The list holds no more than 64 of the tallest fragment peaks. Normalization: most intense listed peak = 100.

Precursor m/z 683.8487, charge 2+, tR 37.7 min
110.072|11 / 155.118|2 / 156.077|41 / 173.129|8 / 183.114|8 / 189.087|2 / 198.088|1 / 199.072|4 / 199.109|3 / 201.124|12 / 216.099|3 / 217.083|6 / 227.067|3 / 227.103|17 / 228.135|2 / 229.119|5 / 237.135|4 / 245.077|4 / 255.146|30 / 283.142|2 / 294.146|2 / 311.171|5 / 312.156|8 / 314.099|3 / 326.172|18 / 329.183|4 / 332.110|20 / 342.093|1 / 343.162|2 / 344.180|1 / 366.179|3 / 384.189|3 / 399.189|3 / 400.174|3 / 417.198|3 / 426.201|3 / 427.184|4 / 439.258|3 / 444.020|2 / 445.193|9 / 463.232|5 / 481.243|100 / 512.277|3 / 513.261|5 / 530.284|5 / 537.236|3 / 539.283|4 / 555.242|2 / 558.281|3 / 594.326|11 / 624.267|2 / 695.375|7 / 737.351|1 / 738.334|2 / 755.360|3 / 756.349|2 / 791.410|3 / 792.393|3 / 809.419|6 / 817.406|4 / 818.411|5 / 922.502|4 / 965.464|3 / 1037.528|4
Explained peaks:
| m/z | ion |
|---|---|
| 156.077 | y1 +H |
| 255.146 | y2 +V |
| 384.189 | y3 +E |
| 481.243 | y4 +P |
| 594.326 | y5 +I |
| 695.375 | y6 +T |
| 809.419 | y7 +N |
| 922.502 | y8 +L |
| 1037.528 | y9 +D |
| 201.124 | b2 +LS |
| 445.193 | b4 +ED |
| 558.281 | b5 +L |
| 237.135 | y2-H2O |
| 366.179 | y3-H2O |
| 463.232 | y4-H2O |
| 791.410 | y7-H2O |
| 792.393 | y7-NH3 |
| 183.114 | b2-H2O |
| 312.156 | b3-H2O |
| 427.184 | b4-H2O |
| 755.360 | b7-H2O |
| 756.349 | b7-NH3 |
| 173.129 | a2 |
| 417.198 | a4 |
| 530.284 | a5 |
| 189.087 | int(SE-CO) |
| 198.088 | int(NT-H2O) |
| 199.072 | int(SE-H2O) |
| 199.109 | int(PE-CO) |
| 216.099 | int(NT) |
| 217.083 | int(SE) |
| 227.067 | int(ED-H2O) |
| 227.103 | int(PE) |
| 228.135 | int(LN) |
| 229.119 | int(DL) |
| 245.077 | int(ED) |
| 311.171 | int(LNT-H2O) |
| 314.099 | int(SED-H2O) |
| 326.172 | int(PEV) |
| 329.183 | int(LNT) |
| 332.110 | int(SED) |
| 343.162 | int(DLN) |
| 439.258 | int(IPEV) |
| 110.072 | Imm-H |
Sequences that fit:
1. LSEDLNTIPEVH: 99%
Explained intensity: 88% | Protein: Antizyme inhibitor 1 (AZIN1, O14977) | Taxon: Homo sapiens | Order not fixed by the main ion series: L1-S2

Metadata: The biological source of the sample is Homo sapiens. The experiment used HCD for fragmentation.